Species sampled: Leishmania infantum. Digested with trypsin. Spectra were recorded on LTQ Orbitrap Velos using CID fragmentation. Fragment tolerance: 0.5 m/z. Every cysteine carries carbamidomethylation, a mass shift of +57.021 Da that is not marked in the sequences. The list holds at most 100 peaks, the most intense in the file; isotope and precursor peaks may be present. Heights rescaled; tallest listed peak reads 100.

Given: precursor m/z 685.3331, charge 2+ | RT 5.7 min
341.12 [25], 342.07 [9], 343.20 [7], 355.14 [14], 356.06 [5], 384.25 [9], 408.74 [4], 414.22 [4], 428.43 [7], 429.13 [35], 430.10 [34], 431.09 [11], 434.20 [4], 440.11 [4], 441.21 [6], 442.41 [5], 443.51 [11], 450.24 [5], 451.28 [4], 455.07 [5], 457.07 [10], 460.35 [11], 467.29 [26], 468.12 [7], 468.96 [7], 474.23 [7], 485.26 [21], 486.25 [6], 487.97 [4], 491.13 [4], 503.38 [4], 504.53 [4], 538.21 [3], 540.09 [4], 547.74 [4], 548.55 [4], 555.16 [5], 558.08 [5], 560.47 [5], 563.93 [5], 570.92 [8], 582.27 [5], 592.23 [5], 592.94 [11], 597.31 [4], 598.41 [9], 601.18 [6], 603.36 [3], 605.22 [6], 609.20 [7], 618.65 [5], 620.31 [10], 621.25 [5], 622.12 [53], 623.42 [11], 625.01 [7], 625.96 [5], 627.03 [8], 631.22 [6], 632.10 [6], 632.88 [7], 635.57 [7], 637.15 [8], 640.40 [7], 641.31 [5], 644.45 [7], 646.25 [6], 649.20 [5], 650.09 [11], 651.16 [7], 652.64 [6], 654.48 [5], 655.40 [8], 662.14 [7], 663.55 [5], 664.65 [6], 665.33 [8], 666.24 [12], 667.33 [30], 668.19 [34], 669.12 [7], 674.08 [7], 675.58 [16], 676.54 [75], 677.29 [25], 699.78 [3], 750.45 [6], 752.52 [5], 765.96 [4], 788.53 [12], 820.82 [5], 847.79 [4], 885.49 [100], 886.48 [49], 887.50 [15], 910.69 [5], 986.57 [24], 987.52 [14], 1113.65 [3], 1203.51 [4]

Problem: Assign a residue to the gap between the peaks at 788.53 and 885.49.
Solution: Taking the difference yields 96.96, in agreement with proline (P), residue mass 97.05.

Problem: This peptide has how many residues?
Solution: Length: 13 residues.

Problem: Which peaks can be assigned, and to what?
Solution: 460.35 y4, 620.31 y5 +C, 788.53 y7 +PA, 885.49 y8 +P, 443.51 y8++, 986.57 y9 +T, 384.25 b4, 485.26 b5 +T, 582.27 b6 +P, 750.45 b8 +PA, 603.36 y5-NH3, 467.29 b5-H2O, 676.54 parent-H2O++, 468.12 b5-H2O 13C, 486.25 b5 13C, 621.25 y5 13C, 886.48 y8 13C, 987.52 y9 13C

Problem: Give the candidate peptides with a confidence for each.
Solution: PASQTPPACPTSR (99%)

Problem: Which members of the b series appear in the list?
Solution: b4, b5, b6 and b8.

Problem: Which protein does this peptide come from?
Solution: Hypothetical_protein_-_conserved (LINF_080006200, A0A6L0WMY4), residues 181 to 193.

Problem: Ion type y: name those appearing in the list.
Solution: y4, y5, y7, y8 and y9.